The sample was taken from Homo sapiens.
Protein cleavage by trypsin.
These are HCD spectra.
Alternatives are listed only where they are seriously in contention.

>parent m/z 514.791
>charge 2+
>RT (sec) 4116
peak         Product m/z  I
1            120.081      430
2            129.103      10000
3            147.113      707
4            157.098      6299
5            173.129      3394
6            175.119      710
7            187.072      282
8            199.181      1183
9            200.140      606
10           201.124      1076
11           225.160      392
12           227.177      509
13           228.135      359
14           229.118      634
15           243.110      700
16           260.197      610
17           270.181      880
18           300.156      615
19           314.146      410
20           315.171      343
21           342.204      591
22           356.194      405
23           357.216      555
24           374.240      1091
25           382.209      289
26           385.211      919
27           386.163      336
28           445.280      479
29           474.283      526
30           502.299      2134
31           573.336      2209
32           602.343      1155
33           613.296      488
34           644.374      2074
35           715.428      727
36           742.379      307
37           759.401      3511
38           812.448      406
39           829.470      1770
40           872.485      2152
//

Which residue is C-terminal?
K = lysine.

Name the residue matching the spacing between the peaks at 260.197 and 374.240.
The spacing comes out at 114.043. That corresponds to asparagine (N), residue mass 114.043.

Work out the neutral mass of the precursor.
M = (m/z − 1.00728) × 2 = 1027.567 Da.

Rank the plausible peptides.
[Carbamyl]-ILDAAGANLK
How sure: high, 99%
Alternatives: nothing close

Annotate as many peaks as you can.
129.103: a1; 147.113: y1; 157.098: b1; 187.072: int DA; 200.140: int NL-CO; 201.124: int LD-CO; 228.135: int NL; 229.118: int LD; 243.110: int GAN; 260.197: y2; 270.181: b2; 300.156: int LDA; 314.146: int AGAN; 356.194: int GANL; 357.216: a3; 374.240: y3; 385.211: b3; 445.280: y4; 502.299: y5; 573.336: y6; 644.374: y7; 742.379: y8-NH3; 759.401: y8; 872.485: y9

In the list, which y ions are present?
y1, y2, y3, y4, y5, y6, y7, y8 and y9.

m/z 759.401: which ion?
Ion: y8. m/z: 759.401. Corresponds to the last 8 residues (DAAGANLK), charge 1+.

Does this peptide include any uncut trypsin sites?
No site was missed.

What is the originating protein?
Glyoxylate reductase/hydroxypyruvate reductase (GRHPR, Q9UBQ7), residues 67 to 76.